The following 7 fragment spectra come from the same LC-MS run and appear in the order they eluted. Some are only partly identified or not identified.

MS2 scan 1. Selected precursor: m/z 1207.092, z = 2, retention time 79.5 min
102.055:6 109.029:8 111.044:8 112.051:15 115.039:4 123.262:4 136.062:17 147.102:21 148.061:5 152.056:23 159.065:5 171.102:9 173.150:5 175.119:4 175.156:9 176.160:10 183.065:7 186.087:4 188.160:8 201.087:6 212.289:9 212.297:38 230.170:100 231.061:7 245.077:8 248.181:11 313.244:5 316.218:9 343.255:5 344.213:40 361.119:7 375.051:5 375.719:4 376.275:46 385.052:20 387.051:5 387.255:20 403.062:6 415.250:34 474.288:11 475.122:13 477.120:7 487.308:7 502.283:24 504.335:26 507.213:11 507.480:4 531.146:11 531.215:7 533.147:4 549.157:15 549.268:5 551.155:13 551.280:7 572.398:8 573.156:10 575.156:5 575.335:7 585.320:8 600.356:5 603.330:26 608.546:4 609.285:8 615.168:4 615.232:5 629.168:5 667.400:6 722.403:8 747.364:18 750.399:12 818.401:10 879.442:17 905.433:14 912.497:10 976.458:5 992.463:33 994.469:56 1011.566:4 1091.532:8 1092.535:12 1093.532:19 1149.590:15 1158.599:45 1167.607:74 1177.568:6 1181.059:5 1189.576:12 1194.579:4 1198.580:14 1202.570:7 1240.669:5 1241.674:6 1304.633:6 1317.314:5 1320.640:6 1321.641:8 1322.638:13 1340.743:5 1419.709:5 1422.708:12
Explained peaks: 376.275 [y1 +K[TMT6plex]], 504.335 [y2 +Q], 747.364 [y3 +Y[Phospho]], 818.401 [y4 +A], 905.433 [y5 +S], 992.463 [y6 +S], 1091.532 [y7 +V], 1320.640 [y9 +TQ], 1419.709 [y10 +V], 344.213 [b1 +[TMT6plex]-N], 415.250 [b2 +A], 502.283 [b3 +S], 603.330 [b4 +T], 750.399 [b5 +F], 879.442 [b6 +E], 994.469 [b7 +D], 1093.532 [b8 +V], 1194.579 [b9 +T], 1322.638 [b10 +Q], 487.308 [y2-NH3], 1202.570 [y8-NH3], 585.320 [b4-H2O], 976.458 [b7-H2O], 1177.568 [b9-NH3], 1304.633 [b10-H2O], 316.218 [a1], 387.255 [a2], 474.288 [a3], 575.335 [a4], 722.403 [a5], 1198.580 [precursor-NH3^2+], 102.055 [Imm-E], 230.170 [intact tag], 1321.641 [y9 iso1]
Proposed peptides:
  [TMT6plex]-NASTFEDVTQVSSAY[Phospho]QK[TMT6plex] (prob. 99%)

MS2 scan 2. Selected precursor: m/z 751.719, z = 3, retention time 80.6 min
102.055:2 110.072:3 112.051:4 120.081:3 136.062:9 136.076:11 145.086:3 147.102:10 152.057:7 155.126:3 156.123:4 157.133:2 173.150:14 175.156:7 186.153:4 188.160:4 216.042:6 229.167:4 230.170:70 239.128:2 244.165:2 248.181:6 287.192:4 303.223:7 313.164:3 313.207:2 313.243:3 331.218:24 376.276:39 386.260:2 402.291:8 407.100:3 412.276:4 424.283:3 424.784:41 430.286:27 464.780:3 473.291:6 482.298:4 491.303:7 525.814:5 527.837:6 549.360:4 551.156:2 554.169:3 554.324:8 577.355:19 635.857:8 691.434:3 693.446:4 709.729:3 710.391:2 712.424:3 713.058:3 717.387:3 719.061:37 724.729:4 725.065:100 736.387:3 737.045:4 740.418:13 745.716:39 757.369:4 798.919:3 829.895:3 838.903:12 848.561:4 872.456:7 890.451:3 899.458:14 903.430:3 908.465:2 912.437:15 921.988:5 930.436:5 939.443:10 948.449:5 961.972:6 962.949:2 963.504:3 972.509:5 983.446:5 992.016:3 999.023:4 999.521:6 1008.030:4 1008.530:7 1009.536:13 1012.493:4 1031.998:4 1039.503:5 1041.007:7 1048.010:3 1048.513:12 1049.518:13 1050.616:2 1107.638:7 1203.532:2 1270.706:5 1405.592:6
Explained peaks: 376.276 [y1 +K[TMT6plex]], 491.303 [y2 +D], 848.561 [y3 +K[TMT6plex]], 424.784 [y3^2+], 482.298 [y4^2+ +D], 1050.616 [y5 +S], 525.814 [y5^2+], 1107.638 [y6 +G], 554.324 [y6^2+], 1270.706 [y7 +Y], 635.857 [y7^2+], 757.369 [y8^2+ +Y[Phospho]], 838.903 [y9^2+ +Y], 912.437 [y10^2+ +F], 961.972 [y11^2+ +V], 331.218 [b1 +[TMT6plex]-T], 430.286 [b2 +V], 577.355 [b3 +F], 740.418 [b4 +Y], 983.446 [b5 +Y[Phospho]], 1203.532 [b7 +YG], 1405.592 [b9 +SD], 939.443 [b11^2+ +K[TMT6plex]D], 473.291 [y2-H2O], 829.895 [y9-H2O^2+], 903.430 [y10-H2O^2+], 412.276 [b2-H2O], 930.436 [b11-H2O^2+], 303.223 [a1], 402.291 [a2], 549.360 [a3], 712.424 [a4], 719.061 [precursor-H3PO4^3+], 745.716 [precursor-H2O^3+], 407.100 [YY[Phospho] internal], 551.156 [Y[Phospho]YGS internal], 554.169 [FYY[Phospho] internal], 120.081 [Imm-F], 136.076 [Imm-Y], 216.042 [Imm-Y(ph)], 230.170 [intact tag]
Proposed peptides:
  [TMT6plex]-TVFYY[Phospho]YGSDK[TMT6plex]DK[TMT6plex] (prob. 98%)

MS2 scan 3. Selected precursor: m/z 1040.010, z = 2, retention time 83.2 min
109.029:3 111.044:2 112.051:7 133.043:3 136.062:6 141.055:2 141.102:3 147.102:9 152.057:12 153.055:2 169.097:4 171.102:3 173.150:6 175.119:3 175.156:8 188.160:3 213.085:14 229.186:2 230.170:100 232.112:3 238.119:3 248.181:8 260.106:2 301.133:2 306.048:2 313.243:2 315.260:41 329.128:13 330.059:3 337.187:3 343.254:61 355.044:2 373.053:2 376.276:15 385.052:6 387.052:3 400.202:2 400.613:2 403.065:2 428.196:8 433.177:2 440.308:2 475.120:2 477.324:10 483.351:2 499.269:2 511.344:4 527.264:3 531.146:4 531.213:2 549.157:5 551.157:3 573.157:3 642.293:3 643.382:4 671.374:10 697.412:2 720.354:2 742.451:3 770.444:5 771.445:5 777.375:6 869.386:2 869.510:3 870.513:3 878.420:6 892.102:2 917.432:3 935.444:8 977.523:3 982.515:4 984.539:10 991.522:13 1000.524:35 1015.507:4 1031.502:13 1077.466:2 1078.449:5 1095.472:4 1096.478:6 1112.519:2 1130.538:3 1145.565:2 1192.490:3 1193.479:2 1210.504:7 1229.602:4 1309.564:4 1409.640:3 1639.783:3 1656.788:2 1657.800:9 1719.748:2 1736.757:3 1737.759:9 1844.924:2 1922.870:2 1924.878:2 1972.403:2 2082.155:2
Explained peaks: 376.276 [y1 +K[TMT6plex]], 477.324 [y2 +T], 720.354 [y3 +Y[Phospho]], 777.375 [y4 +G], 878.420 [y5 +T], 935.444 [y6 +G], 1095.472 [y7 +C[Carbamidomethyl]], 1210.504 [y8 +D], 1309.564 [y9 +V], 1736.757 [y13], 343.254 [b1 +[TMT6plex]-L], 440.308 [b2 +P], 511.344 [b3 +A], 671.374 [b4 +C[Carbamidomethyl]], 770.444 [b5 +V], 869.510 [b6 +V], 984.539 [b7 +D], 917.432 [y6-H2O], 1077.466 [y7-H2O], 1078.449 [y7-NH3], 1192.490 [y8-H2O], 1193.479 [y8-NH3], 315.260 [a1], 483.351 [a3], 643.382 [a4], 742.451 [a5], 1031.502 [precursor-NH3^2+], 329.128 [PAC[Carbamidomethyl] internal], 428.196 [PAC[Carbamidomethyl]V internal], 527.264 [PAC[Carbamidomethyl]VV internal], 642.293 [PAC[Carbamidomethyl]VVD internal], 133.043 [Imm-C(cam)], 230.170 [intact tag], 870.513 [b6 iso1]
Proposed peptides:
  [TMT6plex]-LPAC[Carbamidomethyl]VVDC[Carbamidomethyl]GTGY[Phospho]TK[TMT6plex] (prob. 99%)

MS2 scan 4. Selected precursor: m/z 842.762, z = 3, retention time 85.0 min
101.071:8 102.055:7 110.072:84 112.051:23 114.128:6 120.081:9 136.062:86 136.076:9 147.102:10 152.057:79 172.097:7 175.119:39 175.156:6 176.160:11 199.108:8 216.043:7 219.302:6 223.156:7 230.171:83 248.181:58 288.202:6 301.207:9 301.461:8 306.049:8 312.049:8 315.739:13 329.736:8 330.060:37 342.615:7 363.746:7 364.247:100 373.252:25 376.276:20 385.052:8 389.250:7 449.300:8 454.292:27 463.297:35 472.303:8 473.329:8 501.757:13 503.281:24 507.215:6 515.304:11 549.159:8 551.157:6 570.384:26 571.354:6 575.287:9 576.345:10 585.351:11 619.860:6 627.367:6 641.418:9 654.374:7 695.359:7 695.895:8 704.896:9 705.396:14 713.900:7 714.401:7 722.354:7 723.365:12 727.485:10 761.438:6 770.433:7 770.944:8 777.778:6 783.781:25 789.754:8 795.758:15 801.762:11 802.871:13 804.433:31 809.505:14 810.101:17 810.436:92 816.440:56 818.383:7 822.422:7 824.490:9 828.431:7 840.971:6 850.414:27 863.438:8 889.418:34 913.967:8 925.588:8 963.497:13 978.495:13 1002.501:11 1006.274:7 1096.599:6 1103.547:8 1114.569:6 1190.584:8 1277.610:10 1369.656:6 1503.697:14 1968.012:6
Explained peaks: 175.119 [y1 +R], 288.202 [y2 +L], 389.250 [y3 +T], 818.383 [y6 +SY[Phospho]V], 889.418 [y7 +A], 1002.501 [y8 +I], 501.757 [y8^2+], 1103.547 [y9 +T], 1190.584 [y10 +S], 1277.610 [y11 +S], 1503.697 [y13 +PE], 802.871 [y14^2+ +T], 301.207 [b1 +[TMT6plex]-A], 329.736 [b2^2+ +K[TMT6plex]], 727.485 [b3-H3PO4], 364.247 [b3-H3PO4^2+], 925.588 [b5-H3PO4], 463.297 [b5-H3PO4^2+], 503.281 [b5-H2O^2+], 576.345 [b7-H3PO4^2+], 619.860 [b8-H3PO4^2+], 713.900 [b10-H3PO4^2+], 770.433 [b11-H3PO4^2+], 810.436 [b11-H2O^2+], 810.101 [precursor-H3PO4^3+], 723.365 [K[TMT6plex]S[Phospho]PT internal], 102.055 [Imm-E], 136.076 [Imm-Y], 216.043 [Imm-Y(ph)], 230.171 [intact tag], 714.401 [b10-H3PO4^2+ iso1]
Proposed peptides:
  [TMT6plex]-AK[TMT6plex]S[Phospho]PTPESSTIASY[Phospho]VTLR (prob. 60%)
  [TMT6plex]-AK[TMT6plex]SPT[Phospho]PESSTIASY[Phospho]VTLR (prob. 35%)
Too few site-determining ions to place the modification firmly.

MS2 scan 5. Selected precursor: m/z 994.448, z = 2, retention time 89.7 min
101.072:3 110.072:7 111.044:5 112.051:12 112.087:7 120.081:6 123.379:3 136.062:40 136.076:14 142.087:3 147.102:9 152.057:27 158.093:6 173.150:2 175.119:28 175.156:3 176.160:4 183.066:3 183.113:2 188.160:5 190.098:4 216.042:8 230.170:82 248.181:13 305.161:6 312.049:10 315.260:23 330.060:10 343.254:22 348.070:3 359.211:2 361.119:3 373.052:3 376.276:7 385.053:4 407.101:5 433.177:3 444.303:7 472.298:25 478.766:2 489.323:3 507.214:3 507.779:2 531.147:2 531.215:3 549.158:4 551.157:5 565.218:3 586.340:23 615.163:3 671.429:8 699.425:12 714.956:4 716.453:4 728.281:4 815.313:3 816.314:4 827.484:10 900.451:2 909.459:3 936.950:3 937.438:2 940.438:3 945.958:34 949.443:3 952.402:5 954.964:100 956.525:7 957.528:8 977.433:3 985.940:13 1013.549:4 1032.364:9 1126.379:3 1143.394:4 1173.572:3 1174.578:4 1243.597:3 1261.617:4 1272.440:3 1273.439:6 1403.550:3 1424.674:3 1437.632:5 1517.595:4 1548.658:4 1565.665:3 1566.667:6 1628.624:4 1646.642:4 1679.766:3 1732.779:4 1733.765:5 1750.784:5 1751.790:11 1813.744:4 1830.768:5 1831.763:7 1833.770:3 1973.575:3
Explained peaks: 175.119 [y1 +R], 565.218 [y3 +Y[Phospho]F], 728.281 [y4 +Y], 815.313 [y5 +S], 1032.364 [y7 +GC[Carbamidomethyl]], 343.254 [b1 +[TMT6plex]-I], 472.298 [b2 +E], 586.340 [b3 +N], 699.425 [b4 +L], 827.484 [b5 +Q], 956.525 [b6 +E], 1013.549 [b7 +G], 1173.572 [b8 +C[Carbamidomethyl]], 158.093 [y1-NH3], 305.161 [y2-NH3], 1143.394 [y8-H2O], 1272.440 [y9-NH3], 1628.624 [y12-NH3], 315.260 [a1], 444.303 [a2], 671.429 [a4], 985.940 [precursor-NH3^2+], 101.072 [Imm-Q], 112.087 [Imm-R-NH3], 120.081 [Imm-F], 136.076 [Imm-Y], 216.042 [Imm-Y(ph)], 230.170 [intact tag], 957.528 [b6 iso1], 1174.578 [b8 iso1]
Proposed peptides:
  [TMT6plex]-IENLQEGC[Carbamidomethyl]SYY[Phospho]FR (prob. 90%)
  [TMT6plex]-IENLQEGC[Carbamidomethyl]SY[Phospho]YFR (prob. 10%)
Too few site-determining ions to place the modification firmly.

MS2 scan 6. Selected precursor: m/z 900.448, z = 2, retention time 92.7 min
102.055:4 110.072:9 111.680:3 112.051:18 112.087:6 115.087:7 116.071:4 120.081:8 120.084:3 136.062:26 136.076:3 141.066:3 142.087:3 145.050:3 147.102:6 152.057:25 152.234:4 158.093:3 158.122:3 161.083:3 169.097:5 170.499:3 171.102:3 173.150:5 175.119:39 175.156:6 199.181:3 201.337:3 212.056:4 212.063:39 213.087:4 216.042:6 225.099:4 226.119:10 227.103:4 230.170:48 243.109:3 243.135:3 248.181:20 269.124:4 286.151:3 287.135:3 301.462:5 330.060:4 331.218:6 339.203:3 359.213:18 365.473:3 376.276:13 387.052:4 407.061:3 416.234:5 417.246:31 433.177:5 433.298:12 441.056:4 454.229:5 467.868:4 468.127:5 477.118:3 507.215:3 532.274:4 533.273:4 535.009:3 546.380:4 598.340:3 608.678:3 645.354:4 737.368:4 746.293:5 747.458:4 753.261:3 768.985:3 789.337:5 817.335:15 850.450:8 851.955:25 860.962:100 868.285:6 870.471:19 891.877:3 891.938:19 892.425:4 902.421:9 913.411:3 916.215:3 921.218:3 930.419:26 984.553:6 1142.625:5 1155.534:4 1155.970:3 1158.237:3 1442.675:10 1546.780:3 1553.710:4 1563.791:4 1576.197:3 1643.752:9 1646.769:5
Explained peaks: 175.119 [y1 +R], 417.246 [y3 +IE], 532.274 [y4 +D], 645.354 [y5 +L], 870.471 [y7 +PQ], 359.213 [b1 +[TMT6plex]-E], 416.234 [b2 +G], 746.293 [b4 +Y[Phospho]S], 817.335 [b5 +A], 930.419 [b6 +L], 1155.534 [b8 +PQ], 158.093 [y1-NH3], 286.151 [y2-H2O], 287.135 [y2-NH3], 331.218 [a1], 789.337 [a5], 902.421 [a6], 891.938 [precursor-NH3^2+], 339.203 [LPQ internal], 454.229 [PQLD internal], 102.055 [Imm-E], 112.087 [Imm-R-NH3], 136.076 [Imm-Y], 216.042 [Imm-Y(ph)], 230.170 [intact tag]
Proposed peptides:
  [TMT6plex]-EGY[Phospho]SALPQLDIER (prob. 99%)

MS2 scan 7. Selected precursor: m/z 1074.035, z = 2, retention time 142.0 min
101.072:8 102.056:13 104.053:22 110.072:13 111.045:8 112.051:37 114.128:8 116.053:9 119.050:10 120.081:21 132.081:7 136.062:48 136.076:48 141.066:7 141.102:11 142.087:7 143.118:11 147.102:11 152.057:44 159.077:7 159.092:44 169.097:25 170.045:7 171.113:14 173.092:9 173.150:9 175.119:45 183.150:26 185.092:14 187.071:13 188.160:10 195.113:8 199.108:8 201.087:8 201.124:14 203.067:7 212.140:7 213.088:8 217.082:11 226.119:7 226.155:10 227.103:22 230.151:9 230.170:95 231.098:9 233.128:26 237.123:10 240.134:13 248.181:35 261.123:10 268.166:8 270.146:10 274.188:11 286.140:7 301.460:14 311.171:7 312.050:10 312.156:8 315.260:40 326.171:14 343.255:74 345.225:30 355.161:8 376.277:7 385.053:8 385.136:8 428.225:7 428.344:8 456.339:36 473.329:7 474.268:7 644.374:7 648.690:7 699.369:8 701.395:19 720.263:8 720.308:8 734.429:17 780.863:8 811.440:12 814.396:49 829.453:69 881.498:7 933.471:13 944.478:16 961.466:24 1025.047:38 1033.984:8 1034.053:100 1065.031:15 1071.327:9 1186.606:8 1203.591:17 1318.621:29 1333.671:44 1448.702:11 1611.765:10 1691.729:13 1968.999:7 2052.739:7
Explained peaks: 175.119 [y1 +R], 274.188 [y2 +V], 345.225 [y3 +A], 474.268 [y4 +E], 644.374 [y6 +GL], 701.395 [y7 +G], 829.453 [y8 +Q], 944.478 [y9 +D], 1186.606 [y11 +IE], 1333.671 [y12 +F], 1448.702 [y13 +D], 1691.729 [y14 +Y[Phospho]], 343.255 [b1 +[TMT6plex]-L], 456.339 [b2 +I], 699.369 [b3 +Y[Phospho]], 814.396 [b4 +D], 961.466 [b5 +F], 1203.591 [b7 +IE], 1318.621 [b8 +D], 811.440 [y8-H2O], 315.260 [a1], 428.344 [a2], 933.471 [a5], 1025.047 [precursor-H3PO4^2+], 1065.031 [precursor-H2O^2+], 101.072 [Imm-Q], 102.056 [Imm-E], 120.081 [Imm-F], 136.076 [Imm-Y], 230.170 [intact tag]
Proposed peptides:
  [TMT6plex]-LIY[Phospho]DFIEDQGGLEAVR (prob. 99%)

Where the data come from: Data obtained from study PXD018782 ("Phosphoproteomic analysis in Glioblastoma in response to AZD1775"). The sample under study is from Homo sapiens. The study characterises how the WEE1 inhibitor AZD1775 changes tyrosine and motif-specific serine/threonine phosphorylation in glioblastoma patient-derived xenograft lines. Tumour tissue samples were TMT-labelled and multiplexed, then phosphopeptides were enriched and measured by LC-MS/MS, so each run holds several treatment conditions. Recorded for this sample: strain: patient-derived xenograft line GBM22; material: glioblastoma xenograft tumour tissue; health: glioblastoma; method: TMT6plex labelling. Digested with trypsin. Precursors were fragmented using HCD.